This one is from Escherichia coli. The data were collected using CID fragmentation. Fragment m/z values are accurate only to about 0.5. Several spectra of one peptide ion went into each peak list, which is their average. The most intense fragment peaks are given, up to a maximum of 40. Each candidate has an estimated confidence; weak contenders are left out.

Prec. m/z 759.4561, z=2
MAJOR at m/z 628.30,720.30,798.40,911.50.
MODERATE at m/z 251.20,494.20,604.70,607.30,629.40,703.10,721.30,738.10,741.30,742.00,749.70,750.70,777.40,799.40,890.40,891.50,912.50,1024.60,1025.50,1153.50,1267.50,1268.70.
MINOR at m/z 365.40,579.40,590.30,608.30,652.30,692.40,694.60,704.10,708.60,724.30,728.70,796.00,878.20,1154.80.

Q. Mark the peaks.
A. y6+ at 628.30, y7+ +L at 741.30, y8+ +G at 798.40, y9+ +I at 911.50, y10+ +L at 1024.60, y11+ +E at 1153.50, y12+ +N at 1267.50, y13++ +H at 703.10, b2+ +IH at 251.20, b4+ +NE at 494.20, b5+ +L at 607.30, b6+ +I at 720.30, b7+ +G at 777.40, b8+ +L at 890.40, y7-NH3+ at 724.30, b5-NH3+ at 590.30, a5+ at 579.40, a6+ at 692.40, prec-H2O++ at 750.70, b5+ M+1 at 608.30, y6+ M+1 at 629.40, b6+ M+1 at 721.30, y8+ M+1 at 799.40, b8+ M+1 at 891.50, y9+ M+1 at 912.50, y10+ M+1 at 1025.50, y12+ M+1 at 1268.70

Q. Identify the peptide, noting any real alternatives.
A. {"IHNELIGLPLSALK": "99%"}

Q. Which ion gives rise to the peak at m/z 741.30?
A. The signal at m/z 741.30 corresponds to y7+, namely the last 7 residues (LPLSALK), charge 1+.

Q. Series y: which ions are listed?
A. y6, y7, y8, y9, y10, y11, y12 and y13.

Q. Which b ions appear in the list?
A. b2, b4, b5, b6, b7 and b8.